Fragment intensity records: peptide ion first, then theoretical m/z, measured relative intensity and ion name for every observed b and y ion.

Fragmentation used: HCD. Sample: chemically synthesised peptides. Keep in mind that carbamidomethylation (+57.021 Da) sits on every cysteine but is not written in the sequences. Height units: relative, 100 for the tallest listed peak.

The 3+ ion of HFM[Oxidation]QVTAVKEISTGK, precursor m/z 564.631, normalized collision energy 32
147.113 36 y1
204.134 35 y2
280.618 12 b4(2+)
285.135 48 b2
305.182 22 y3
330.152 3 b5(2+)
380.676 39 b6(2+)
381.721 31 y7(2+)
392.214 38 y4
431.256 14 y8(2+)
432.170 5 b3
466.774 16 y9(2+)
505.298 41 y5
517.298 14 y10(2+)
560.229 52 b4
594.298 17 b10(2+)
630.862 4 y12(2+)
634.341 90 y6
659.297 28 b5
704.379 29 y13(2+)
760.345 19 b6
762.436 100 y7
777.913 30 y14(2+)
831.382 50 b7
861.504 40 y8
930.450 41 b8
932.541 42 y9
1033.589 42 y10
1132.657 7 y11

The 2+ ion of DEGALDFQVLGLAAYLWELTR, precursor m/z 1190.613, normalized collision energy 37
175.119 46 y1
245.077 43 b2
276.167 15 y2
302.098 100 b3
373.135 64 b4
389.251 36 y3
486.219 19 b5
518.293 28 y4
601.246 17 b6
704.373 28 y5
748.315 10 b7
817.457 19 y6
980.520 19 y7
1051.557 31 y8
1122.594 48 y9
1235.678 13 y10
1292.700 82 y11
1405.784 58 y12
1504.852 25 y13
1632.911 7 y14

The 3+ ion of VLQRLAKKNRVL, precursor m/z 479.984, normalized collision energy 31
213.160 8 b2
249.163 2 b4(2+)
305.705 2 b5(2+)
315.208 12 y5(2+)
341.218 1 b3
379.256 8 y6(2+)
387.271 2 y3
405.271 2 b7(2+)
469.319 9 b8(2+)
497.319 3 b4
501.314 25 y4
549.367 7 y9(2+)
604.391 4 b10(2+)
610.404 3 b5
613.396 100 y10(2+)
629.409 27 y5
669.938 88 y11(2+)
681.441 12 b6
757.504 8 y6
809.536 13 b7
828.541 2 y7
941.625 2 y8

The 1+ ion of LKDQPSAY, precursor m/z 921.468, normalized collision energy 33
182.081 7 y1
242.186 22 b2
253.118 12 y2
340.150 8 y3
357.213 22 b3
437.203 100 y4
485.272 50 b4
565.262 9 y5
582.325 8 b5
669.357 9 b6
740.394 23 b7
808.384 13 y7

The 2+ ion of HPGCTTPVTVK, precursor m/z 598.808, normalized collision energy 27
147.113 11 y1
235.119 64 b2
246.181 7 y2
347.229 8 y3
453.242 2 y8(2+)
476.221 2 b9(2+)
530.279 100 y10(2+)
543.350 7 y5
644.398 2 y6
654.266 4 b6
745.445 3 y7
850.388 4 b8
905.476 4 y8
951.435 5 b9
962.498 42 y9
1050.504 4 b10
1059.550 16 y10

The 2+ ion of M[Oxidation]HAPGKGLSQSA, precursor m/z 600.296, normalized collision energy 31
177.087 10 y2
285.102 85 b2
305.146 5 y3
356.139 89 b3
392.178 4 y4
422.730 1 y9(2+)
448.226 3 b9(2+)
505.262 1 y5
510.213 2 b5
512.256 11 b10(2+)
526.778 7 y11(2+)
555.772 9 b11(2+)
562.283 2 y6
638.308 2 b6
690.378 3 y7
695.329 3 b7
747.400 6 y8
808.413 11 b8
844.452 100 y9
895.445 4 b9
915.489 43 y10
1023.504 2 b10
1052.548 3 y11